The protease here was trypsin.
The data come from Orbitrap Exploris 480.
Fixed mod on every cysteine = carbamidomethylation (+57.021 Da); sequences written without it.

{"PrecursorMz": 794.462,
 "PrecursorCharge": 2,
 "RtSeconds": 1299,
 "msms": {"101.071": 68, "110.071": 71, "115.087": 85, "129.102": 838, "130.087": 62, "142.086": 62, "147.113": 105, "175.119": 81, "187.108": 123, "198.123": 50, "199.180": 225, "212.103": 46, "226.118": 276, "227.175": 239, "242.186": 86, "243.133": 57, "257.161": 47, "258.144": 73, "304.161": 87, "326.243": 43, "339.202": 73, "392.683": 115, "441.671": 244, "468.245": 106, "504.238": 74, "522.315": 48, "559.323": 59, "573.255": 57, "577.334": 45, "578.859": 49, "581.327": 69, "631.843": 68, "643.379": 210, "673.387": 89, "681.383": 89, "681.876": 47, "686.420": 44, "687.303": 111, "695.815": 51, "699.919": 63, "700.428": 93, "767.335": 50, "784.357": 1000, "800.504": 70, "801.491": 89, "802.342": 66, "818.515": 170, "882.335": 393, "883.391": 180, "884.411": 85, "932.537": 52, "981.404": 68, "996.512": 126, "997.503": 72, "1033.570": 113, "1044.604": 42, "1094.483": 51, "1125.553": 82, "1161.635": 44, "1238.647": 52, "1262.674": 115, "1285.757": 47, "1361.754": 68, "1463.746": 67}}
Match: LIVTQTMKGLDIQK
Confidence: very strong, 99%
PTMs: none
Theoretical neutral mass: 1586.9066 Da
Intensity explained: 33%
Bonds covered: 8 of 13
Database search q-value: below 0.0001
Organism: Bos taurus
Marked peaks: 129.10 y1-H2O | 227.18 b2 | 199.18 a2 | 1262.67 y11 | 1033.57 y9 | 147.11 y1 | 681.38 y12(2+) | 801.49 y7 | 673.39 y6 | 258.14 y2-NH3 | 581.33 y10(2+) | 631.84 y11(2+) | 101.07 Imm-Q | 1361.75 y12 | 130.09 y1-NH3 | 932.54 y8 | 257.16 y2-H2O | 1161.64 y10 | 326.24 b3